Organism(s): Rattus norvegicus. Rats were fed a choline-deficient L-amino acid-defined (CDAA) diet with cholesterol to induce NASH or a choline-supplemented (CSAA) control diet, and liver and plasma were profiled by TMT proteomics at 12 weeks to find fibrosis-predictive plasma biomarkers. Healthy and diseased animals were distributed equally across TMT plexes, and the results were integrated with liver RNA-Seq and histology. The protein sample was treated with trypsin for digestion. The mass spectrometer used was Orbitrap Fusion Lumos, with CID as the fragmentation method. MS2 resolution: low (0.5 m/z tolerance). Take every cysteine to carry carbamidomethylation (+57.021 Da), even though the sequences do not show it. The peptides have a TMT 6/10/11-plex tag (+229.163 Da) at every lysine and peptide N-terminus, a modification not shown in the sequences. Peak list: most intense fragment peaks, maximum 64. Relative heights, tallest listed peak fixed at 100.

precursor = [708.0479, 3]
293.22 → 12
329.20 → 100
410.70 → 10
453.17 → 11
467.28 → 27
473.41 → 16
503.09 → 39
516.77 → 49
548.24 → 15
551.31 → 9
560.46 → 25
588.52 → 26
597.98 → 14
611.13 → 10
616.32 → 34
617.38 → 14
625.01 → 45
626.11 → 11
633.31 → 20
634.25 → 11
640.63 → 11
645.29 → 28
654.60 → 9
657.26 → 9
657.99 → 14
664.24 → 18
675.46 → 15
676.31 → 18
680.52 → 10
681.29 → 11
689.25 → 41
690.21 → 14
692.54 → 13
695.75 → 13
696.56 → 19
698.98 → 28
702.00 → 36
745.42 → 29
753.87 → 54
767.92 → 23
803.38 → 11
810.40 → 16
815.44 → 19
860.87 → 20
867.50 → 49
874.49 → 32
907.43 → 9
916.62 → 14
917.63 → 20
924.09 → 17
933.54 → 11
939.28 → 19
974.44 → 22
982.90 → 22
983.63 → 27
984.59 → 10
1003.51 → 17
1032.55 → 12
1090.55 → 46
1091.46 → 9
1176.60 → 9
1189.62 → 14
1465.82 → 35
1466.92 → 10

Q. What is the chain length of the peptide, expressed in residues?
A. 16 residues in total.

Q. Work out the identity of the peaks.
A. 329.20 = b4 2+, 753.87 = b11 2+, 516.77 = b7 2+, 867.50 = b13 2+, 1090.55 = y9, 625.01 = b9 2+, 689.25 = b10 2+, 702.00 = precursor-H2O 3+, 1465.82 = y12, 616.32 = y5, 874.49 = y7, 745.42 = y6, 467.28 = b6 2+, 560.46 = b8 2+, 974.44 = b15 2+, 924.09 = b14 2+, 1003.51 = y8, 810.40 = b12 2+, 1189.62 = y10, 617.38 = y5 isotope, 1032.55 = b7, 933.54 = b6, 1466.92 = y12 isotope, 410.70 = b5 2+, 680.52 = b10-H2O 2+, 551.31 = b8-H2O 2+, 1091.46 = y9 isotope, 657.26 = b4

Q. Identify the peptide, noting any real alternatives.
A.
- GRVDYLVSEEEINLTR (near certain, 99%)

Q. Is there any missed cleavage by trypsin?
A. 1 found, after R2.

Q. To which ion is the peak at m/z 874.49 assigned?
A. Assignment for m/z 874.49: y7, i.e. the last 7 residues (EEINLTR), charge 1+.